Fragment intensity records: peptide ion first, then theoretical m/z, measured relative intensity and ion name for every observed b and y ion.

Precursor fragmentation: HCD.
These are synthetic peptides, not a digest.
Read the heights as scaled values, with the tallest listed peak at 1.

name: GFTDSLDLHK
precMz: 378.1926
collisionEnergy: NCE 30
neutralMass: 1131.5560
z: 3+
m_z: [147.113, 199.132, 205.097, 256.645, 284.172, 313.187, 356.703, 397.256, 414.217, 464.740, 512.283, 625.367, 712.399, 827.426]
i: [0.300, 0.170, 0.310, 0.040, 0.870, 0.050, 0.210, 0.470, 0.140, 0.140, 0.800, 0.430, 1.000, 0.350]
annotation: ["y1", "y3^2", "b2", "y4^2", "y2", "y5^2", "y6^2", "y3", "y7^2", "y8^2", "y4", "y5", "y6", "y7"]

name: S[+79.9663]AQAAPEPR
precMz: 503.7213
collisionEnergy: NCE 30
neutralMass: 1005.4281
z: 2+
m_z: [175.119, 249.637, 272.172, 367.101, 438.138, 498.267, 569.304, 640.341, 768.400]
i: [0.040, 0.050, 0.440, 0.150, 0.060, 0.690, 0.480, 1.000, 0.070]
annotation: ["y1", "y4^2", "y2", "b3", "b4", "y4", "y5", "y6", "y7"]

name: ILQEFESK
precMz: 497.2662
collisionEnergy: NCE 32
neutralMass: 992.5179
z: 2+
m_z: [147.113, 227.175, 234.145, 255.632, 355.234, 363.187, 384.182, 440.724, 510.256, 639.298, 767.357, 880.441]
i: [0.080, 0.260, 0.470, 0.010, 0.050, 0.170, 0.030, 0.050, 0.390, 0.490, 1.000, 0.720]
annotation: ["y1", "b2", "y2", "y4^2", "b3", "y3", "y6^2", "y7^2", "y4", "y5", "y6", "y7"]

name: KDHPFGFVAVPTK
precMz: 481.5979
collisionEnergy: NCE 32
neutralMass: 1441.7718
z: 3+
m_z: [147.113, 173.110, 244.129, 248.160, 307.697, 313.158, 341.669, 345.213, 381.188, 415.203, 444.282, 464.737, 478.241, 500.256, 515.319, 531.803, 614.387, 682.331, 761.456, 818.477, 829.399, 928.468, 965.545, 999.505, 1098.573]
i: [0.140, 0.010, 0.030, 0.100, 0.010, 0.020, 0.040, 1.000, 0.180, 0.090, 0.130, 0.060, 0.020, 0.060, 0.320, 0.030, 0.150, 0.080, 0.040, 0.110, 0.150, 0.030, 0.030, 0.070, 0.020]
annotation: ["y1", "y3^2", "b2", "y2", "y6^2", "b5^2", "b6^2", "y3", "b3", "b7^2", "y4", "b8^2", "b4", "b9^2", "y5", "y10^2", "y6", "b6", "y7", "y8", "b7", "b8", "y9", "b9", "b10"]

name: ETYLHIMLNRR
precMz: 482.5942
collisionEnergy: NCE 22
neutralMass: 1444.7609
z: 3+
m_z: [175.119, 231.098, 345.197, 394.161, 401.739, 470.269, 507.245, 526.811, 608.343, 636.332, 658.866]
i: [0.020, 0.110, 0.070, 0.030, 0.190, 0.830, 0.010, 0.420, 1.000, 0.020, 0.200]
annotation: ["y1", "b2", "y5^2", "b3", "y6^2", "y7^2", "b4", "y8^2", "y9^2", "b10^2", "y10^2"]

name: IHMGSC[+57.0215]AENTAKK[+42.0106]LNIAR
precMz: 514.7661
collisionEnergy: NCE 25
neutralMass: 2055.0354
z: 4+
m_z: [175.119, 246.156, 251.150, 343.641, 359.240, 379.160, 442.787, 443.681, 473.283, 478.306, 526.244, 528.830, 551.226, 585.851, 650.373, 685.891, 686.275, 735.845, 756.473, 757.312, 792.387, 849.409, 884.568, 886.355]
i: [0.030, 0.070, 0.090, 0.100, 0.080, 0.080, 0.070, 0.130, 0.180, 0.260, 0.090, 0.370, 0.080, 1.000, 0.400, 0.170, 0.210, 0.110, 0.070, 0.270, 0.020, 0.020, 0.020, 0.100]
annotation: ["y1", "y2", "b2", "b6^2", "y3", "b7^2", "y7^2", "b8^2", "y4", "y8^2", "b5", "y9^2", "b10^2", "y10^2", "y11^2", "y12^2", "b6", "b13^2", "y6", "b7", "b14^2", "b15^2", "y7", "b8"]